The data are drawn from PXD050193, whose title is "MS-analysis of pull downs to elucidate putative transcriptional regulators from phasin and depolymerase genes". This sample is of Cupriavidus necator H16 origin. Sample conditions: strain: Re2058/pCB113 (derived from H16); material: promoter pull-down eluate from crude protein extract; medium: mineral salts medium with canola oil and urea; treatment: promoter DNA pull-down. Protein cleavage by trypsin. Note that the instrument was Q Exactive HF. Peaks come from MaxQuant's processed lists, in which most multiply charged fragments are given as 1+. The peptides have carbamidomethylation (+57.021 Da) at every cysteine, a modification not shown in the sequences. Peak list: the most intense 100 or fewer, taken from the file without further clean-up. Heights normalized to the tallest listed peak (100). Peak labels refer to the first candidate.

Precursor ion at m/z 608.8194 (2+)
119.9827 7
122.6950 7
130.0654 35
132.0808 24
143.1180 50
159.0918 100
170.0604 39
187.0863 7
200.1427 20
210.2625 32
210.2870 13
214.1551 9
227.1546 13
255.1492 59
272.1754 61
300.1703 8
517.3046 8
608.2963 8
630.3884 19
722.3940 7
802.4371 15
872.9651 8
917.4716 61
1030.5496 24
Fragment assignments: [(517.3046, "y4"), (630.3884, "y5 +I"), (802.4371, "y7 +GD"), (917.4716, "y8 +D"), (1030.5496, "y9 +L"), (300.1703, "b2 +WL"), (272.1754, "a2"), (159.0918, "Imm-W")]
What it could be:
- WLDGDILQTR, 99%
Modified residues: none | Chemical formula: C54H85N15O17 | Calculated monoisotopic mass: 1215.6248 Da | Error: -0.4 ppm | Share of listed intensity explained: 47% | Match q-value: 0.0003 | Observed mass: 1215.624 Da | Stretches of unproven order: G4-D5, L7-R10